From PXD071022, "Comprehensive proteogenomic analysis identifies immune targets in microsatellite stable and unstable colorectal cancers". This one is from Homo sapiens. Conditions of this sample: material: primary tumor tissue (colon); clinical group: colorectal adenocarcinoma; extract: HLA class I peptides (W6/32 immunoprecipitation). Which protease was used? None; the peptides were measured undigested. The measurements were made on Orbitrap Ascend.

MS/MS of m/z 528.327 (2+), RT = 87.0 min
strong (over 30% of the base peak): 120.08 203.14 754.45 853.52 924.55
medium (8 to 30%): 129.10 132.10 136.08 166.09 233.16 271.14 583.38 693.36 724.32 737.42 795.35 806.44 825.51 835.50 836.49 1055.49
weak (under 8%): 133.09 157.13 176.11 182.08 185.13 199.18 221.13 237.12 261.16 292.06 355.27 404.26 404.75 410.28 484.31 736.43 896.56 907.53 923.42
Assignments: y1 132.10 | y2 203.14 | b3 355.27 | b4 484.31 | b5 583.38 | b7 754.45 | b8 853.52 | b9 924.55 | y2-18 185.13 | b7-18 736.43 | b7-17 737.42 | b8-18 835.50 | b8-17 836.49 | b9-17 907.53 | a9 896.56 | internal VNG 271.14
Call: KLLEVNGVAL (0.99)
Mods: none | Chemical formula: C48H86N12O14 | Intensity explained: 63% | Bond coverage: 6 of 9 | From protein: Protein scribble homolog (SCRIB, Q14160) | Organism: Homo sapiens | Precursor neutral mass: 1054.639 Da | Stretches of unproven order: K1-L3, N6-G7